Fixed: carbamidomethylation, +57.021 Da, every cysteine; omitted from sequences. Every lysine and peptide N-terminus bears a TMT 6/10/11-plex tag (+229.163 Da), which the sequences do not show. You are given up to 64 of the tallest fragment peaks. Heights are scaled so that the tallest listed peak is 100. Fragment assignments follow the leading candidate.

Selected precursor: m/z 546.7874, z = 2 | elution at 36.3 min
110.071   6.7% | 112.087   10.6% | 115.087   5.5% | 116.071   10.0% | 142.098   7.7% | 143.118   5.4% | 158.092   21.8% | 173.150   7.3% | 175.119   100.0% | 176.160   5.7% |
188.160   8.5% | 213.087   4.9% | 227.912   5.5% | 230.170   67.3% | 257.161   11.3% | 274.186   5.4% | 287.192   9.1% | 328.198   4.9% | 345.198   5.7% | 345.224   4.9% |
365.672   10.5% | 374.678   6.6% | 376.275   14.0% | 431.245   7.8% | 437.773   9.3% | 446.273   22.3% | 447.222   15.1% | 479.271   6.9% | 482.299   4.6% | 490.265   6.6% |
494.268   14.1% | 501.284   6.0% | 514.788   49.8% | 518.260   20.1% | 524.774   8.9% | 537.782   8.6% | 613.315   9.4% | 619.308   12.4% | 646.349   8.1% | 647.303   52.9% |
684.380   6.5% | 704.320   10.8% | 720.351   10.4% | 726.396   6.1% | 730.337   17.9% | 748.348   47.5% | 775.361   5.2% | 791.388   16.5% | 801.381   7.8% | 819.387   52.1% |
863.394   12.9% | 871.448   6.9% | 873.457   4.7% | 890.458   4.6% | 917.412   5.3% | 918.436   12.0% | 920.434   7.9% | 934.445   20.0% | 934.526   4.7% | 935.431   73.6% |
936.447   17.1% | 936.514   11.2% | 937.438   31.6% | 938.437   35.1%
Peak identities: [(175.119, "y1 +R"), (274.186, "y2 +V"), (345.224, "y3 +A"), (446.273, "y4 +T"), (646.349, "y6 +AE"), (287.192, "b1 +G"), (447.222, "b2 +C"), (518.260, "b3 +A"), (647.303, "b4 +E"), (748.348, "b5 +T"), (819.387, "b6 +A"), (158.092, "y1-NH3"), (257.161, "y2-NH3"), (328.198, "y3-NH3"), (730.337, "b5-H2O"), (801.381, "b6-H2O"), (490.265, "a3"), (619.308, "a4"), (720.351, "a5"), (791.388, "a6"), (537.782, "precursor-H2O²⁺"), (112.087, "imm(R-NH3)"), (230.170, "whole tag")]
Plausible peptides:
- GCAETAVR - 99%
Explained intensity: 52% | Protein match: TAF6-like RNA polymerase II p300/CBP-associated factor-associated factor 65 kDa subunit 6L (TAF6L, Q9Y6J9) | Residues: 121-128 | Protein's organism: Homo sapiens | Measured neutral mass: 1091.560 Da

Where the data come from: The sample was sourced from Homo sapiens. The study asks how N-glycosylation and ER quality control factors limit plasma membrane trafficking of PMP22 and its Charcot-Marie-Tooth disease variants. Myc-tagged wild type, glycosylation-deficient N41Q and unstable L16P PMP22 were expressed in HEK293 cells and co-immunoprecipitated with anti-myc beads; interacting proteins were quantified by TMT 6-plex against mock (untagged) controls. Sample details: strain: HEK293; material: cell lysate; treatment: anti-myc co-immunoprecipitation (PMP22 bait); extract: anti-myc immunoprecipitate; method: TMT 6-plex, MudPIT LC-MS/MS. Digest: trypsin. Ion dissociation was performed by HCD.